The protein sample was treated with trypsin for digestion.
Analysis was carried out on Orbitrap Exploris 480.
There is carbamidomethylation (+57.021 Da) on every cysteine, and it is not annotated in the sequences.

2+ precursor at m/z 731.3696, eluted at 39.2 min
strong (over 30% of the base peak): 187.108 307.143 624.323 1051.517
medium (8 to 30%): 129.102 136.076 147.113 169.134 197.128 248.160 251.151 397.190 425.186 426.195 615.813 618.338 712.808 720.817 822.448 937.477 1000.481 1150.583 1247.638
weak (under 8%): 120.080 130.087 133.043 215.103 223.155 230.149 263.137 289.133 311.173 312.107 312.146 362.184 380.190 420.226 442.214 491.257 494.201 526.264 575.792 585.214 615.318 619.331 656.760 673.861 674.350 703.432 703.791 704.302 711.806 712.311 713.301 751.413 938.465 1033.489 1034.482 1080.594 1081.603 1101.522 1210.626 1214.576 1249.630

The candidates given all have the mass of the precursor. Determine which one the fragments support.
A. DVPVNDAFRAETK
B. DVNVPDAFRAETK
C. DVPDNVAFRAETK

A = DVPVNDAFRAETK.

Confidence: confident
Peak assignments: [(147.113, "y1"), (248.160, "y2"), (751.413, "y6"), (822.448, "y7"), (937.477, "y8"), (1051.517, "y9"), (526.264, "y9(2+)"), (1150.583, "y10"), (575.792, "y10(2+)"), (1247.638, "y11"), (624.323, "y11(2+)"), (673.861, "y12(2+)"), (215.103, "b2"), (1214.576, "b11"), (129.102, "y1-H2O"), (130.087, "y1-NH3"), (230.149, "y2-H2O"), (1034.482, "y9-NH3"), (615.318, "y11-H2O(2+)"), (615.813, "y11-NH3(2+)"), (187.108, "a2"), (169.134, "internal VP-CO"), (197.128, "internal VP"), (311.173, "internal PVN"), (120.080, "imm(F)")]